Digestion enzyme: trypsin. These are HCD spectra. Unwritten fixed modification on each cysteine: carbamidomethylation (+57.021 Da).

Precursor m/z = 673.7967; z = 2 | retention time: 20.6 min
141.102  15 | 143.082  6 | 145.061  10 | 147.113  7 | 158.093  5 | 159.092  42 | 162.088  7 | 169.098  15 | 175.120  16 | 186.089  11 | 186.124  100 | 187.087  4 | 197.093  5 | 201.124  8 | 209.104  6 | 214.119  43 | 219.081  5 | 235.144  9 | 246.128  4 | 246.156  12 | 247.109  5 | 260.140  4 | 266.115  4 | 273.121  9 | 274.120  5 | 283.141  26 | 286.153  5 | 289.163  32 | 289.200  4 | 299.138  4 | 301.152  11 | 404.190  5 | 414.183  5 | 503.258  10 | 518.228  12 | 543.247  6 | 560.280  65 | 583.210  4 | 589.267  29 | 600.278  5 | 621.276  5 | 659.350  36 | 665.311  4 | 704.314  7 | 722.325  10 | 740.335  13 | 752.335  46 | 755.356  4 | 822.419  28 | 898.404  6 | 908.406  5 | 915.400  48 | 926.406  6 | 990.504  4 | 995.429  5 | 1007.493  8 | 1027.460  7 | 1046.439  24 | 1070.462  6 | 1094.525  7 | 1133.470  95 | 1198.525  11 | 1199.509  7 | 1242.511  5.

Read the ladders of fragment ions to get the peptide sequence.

Precursor neutral mass is 1345.579 Da (m/z 673.7967, charge state 2+).

Reading the y ions from the C-terminus, with water plus a proton (19.018) as the start:
y1 175.120: +156.102 = R
y? 289.163: +114.043 = tentatively N, or G + G
y? 404.190: +115.027 = D
y? 518.228: +114.038 = N
y? 589.267: +71.039 = A
y? 752.335: +163.068 = Y
y? 915.400: +163.065 = Y
y? 1046.439: +131.039 = M
y? 1133.470: +87.031 = S
Whole peptide (MH+) minus the last y ion: 213.12 = possibly G + R, or N + V

b ladder, starting at 1.007 for a proton, read from the N-terminus:
b2 214.119: +213.112 = possibly G + R, or N + V
b3 301.152: +87.033 = S

These singly charged ions give only part of the sequence: <213.112>SMYYAND<114.043>R.

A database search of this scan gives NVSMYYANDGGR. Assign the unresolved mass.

213.112 Da is NV, whose residues add up to 213.111.
114.043 Da is GG, whose residues add up to 114.043.
Peptide mass: 1345.572 Da (calculated).

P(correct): 0.99
Peak labels: 175.120: y(1)+ +R; 289.163: y(3)+ +GG; 404.190: y(4)+ +D; 518.228: y(5)+ +N; 589.267: y(6)+ +A; 752.335: y(7)+ +Y; 915.400: y(8)+ +Y; 1046.439: y(9)+ +M; 1133.470: y(10)+ +S; 214.119: b(2)+ +NV; 301.152: b(3)+ +S; 158.093: y(1)-NH3+; 197.093: b(2)-NH3+; 283.141: b(3)-H2O+; 414.183: b(4)-H2O+; 186.124: a(2)+; 186.089: AN internal; 219.081: SM internal